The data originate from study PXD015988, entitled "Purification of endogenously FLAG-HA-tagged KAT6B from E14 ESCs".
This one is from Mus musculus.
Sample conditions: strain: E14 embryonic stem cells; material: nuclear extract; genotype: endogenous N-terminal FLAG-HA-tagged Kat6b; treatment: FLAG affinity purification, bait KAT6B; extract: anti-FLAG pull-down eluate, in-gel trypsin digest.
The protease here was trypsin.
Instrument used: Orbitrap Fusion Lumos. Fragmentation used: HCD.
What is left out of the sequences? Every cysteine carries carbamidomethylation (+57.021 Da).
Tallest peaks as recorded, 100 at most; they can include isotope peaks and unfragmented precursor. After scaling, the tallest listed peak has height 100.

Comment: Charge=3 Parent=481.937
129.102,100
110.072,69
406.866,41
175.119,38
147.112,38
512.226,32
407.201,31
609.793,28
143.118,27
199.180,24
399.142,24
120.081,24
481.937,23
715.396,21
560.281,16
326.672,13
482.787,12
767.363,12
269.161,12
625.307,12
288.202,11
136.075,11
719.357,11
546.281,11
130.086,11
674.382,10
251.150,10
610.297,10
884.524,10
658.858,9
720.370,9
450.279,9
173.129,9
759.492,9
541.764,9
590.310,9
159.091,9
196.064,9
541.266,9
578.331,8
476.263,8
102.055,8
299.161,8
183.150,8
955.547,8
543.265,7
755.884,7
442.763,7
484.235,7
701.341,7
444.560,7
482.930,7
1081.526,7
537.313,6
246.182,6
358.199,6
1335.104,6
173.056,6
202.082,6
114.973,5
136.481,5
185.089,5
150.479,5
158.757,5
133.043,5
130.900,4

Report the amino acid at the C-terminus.
The residue is arginine (R).

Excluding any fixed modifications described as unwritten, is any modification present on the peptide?
No.

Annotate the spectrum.
175.119: y1+; 288.202: y2+; 546.281: y4+; 674.382: y5+; 884.524: y7+; 442.763: y7++; 955.547: y8+; 578.331: y10++; 560.281: b5+; 543.265: b5-NH3+; 476.263: prec-NH3+++; 481.937: prec+++; 102.055: imm E; 133.043: imm C(cam)

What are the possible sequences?
1. KCSLAPLKEELR (confidence 0.99)

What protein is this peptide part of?
RNA N(6)-adenosine-methyltransferase METTL16 (Mettl16, Q9CQG2), residues 252 to 263.